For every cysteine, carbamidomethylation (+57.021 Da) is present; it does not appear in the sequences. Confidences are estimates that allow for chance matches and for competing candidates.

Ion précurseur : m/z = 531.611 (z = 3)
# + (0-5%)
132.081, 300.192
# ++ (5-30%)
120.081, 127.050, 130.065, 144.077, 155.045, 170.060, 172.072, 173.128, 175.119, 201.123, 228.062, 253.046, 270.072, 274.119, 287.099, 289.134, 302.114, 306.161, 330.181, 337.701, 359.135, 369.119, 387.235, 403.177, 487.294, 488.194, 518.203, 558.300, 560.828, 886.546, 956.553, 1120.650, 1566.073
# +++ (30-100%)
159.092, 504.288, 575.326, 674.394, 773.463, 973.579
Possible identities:
1. NGDWFSIVVASNKR: 0.99
Theoretical neutral mass: 1591.8107 Da | Intensity explained: 85% | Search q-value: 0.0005 | Residues whose order the peaks leave open: N1-G2, S11-K13
Fragment matches:
120.081 imm(F)
144.077 a2
155.045 b2-NH3
159.092 imm(W)
172.072 b2
173.128 internal SI-CO
175.119 y1
201.123 internal SI
270.072 b3-NH3
274.119 internal DW-CO
287.099 b3
300.192 internal SIV
302.114 internal DW
337.701 y6^2+
359.135 internal GDW
387.235 y7^2+
487.294 y9^2+
504.288 y4
558.300 y5-NH3
560.828 y10^2+
575.326 y5
674.394 y6
773.463 y7
886.546 y8
956.553 y9-NH3
973.579 y9
1120.650 y10

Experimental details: Sample source (organism): Rattus norvegicus. Cleaved with trypsin.